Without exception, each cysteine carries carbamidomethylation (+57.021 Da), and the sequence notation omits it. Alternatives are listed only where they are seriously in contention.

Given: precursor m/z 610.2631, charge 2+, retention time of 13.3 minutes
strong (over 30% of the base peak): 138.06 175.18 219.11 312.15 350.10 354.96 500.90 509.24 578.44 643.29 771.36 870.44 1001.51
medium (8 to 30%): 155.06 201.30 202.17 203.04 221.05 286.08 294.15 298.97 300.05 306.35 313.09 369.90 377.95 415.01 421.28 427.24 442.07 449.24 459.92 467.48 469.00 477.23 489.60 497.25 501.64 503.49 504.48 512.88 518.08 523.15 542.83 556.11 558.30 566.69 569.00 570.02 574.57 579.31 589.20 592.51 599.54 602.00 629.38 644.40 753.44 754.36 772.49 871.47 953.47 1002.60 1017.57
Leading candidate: AM[+15.9949]MVQSEDHR, 0.80; alternatively AMM[+15.9949]VQSEDHR, 0.15
Positional isomers that this scan does not fully resolve.
Measured neutral mass: 1218.512 Da
Peak identities for the leading candidate: y1 = 175.18, y2 = 312.15, y3 = 427.24, y5 = 643.29, y6 = 771.36, y7 = 870.44, y8 = 1001.51, b2 = 219.11, b3 = 350.10, b4 = 449.24, y2-H2O = 294.15, y6-NH3 = 754.36, a4 = 421.28, y5 isotope = 644.40, y6 isotope = 772.49, y7 isotope = 871.47, y8 isotope = 1002.60

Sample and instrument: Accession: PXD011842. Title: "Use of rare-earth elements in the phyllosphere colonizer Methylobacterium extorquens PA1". This sample is of Methylorubrum extorquens PA1 origin. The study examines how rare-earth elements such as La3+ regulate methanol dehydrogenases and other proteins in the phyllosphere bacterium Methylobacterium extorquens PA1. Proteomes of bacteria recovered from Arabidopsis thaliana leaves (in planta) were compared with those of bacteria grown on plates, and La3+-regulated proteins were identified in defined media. Experimental condition: strain: PA1; material: bacterial cells. The digestion used trypsin. Precursors were fragmented using HCD; instrument: Orbitrap Fusion. Expect fragment mass errors of up to 0.5 m/z.